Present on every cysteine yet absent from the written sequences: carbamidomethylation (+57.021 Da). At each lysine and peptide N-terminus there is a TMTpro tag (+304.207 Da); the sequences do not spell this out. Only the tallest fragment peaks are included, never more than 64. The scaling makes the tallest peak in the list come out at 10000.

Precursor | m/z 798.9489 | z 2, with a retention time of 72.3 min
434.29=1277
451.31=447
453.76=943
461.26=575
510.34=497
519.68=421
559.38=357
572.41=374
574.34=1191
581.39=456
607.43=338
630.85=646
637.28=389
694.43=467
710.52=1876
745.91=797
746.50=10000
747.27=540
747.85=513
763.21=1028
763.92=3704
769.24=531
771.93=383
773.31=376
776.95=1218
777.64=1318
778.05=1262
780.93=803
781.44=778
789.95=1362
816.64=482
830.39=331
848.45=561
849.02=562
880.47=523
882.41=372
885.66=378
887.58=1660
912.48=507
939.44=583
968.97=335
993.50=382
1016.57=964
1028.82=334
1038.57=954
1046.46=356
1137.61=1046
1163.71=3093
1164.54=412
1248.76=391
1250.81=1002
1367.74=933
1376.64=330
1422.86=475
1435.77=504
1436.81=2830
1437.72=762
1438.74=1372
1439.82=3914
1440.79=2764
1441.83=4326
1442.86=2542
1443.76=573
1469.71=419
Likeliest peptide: EFEATGVVLTAR, 0.99
Elemental formula: C65[13C]7H118N16[15N]2O22 | Calculated monoisotopic mass: 1595.8844 Da | Precursor mass error: -0.7 ppm | Intensity explained: 24% | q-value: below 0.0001 | Order taken from the database: T10-A11
Marked peaks: 434.29: b1, 559.38: y5, 581.39: b2, 710.52: b3, 781.44: b4, 789.95: precursor-H2O++, 816.64: y8, 882.41: b5, 887.58: y9, 939.44: b6, 1016.57: y10, 1038.57: b7, 1137.61: b8, 1163.71: y11, 1164.54: y11 iso1, 1250.81: b9, 1422.86: b11

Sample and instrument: Species: Streptomyces formicae. Sample details: material: whole-cell biomass; medium: SFM agar; time: 5 days growth. Digestion enzyme: trypsin. The mass spectrometer used was Orbitrap Eclipse, with CID as the fragmentation method. Fragment masses are of low resolution, good to about 0.5 m/z.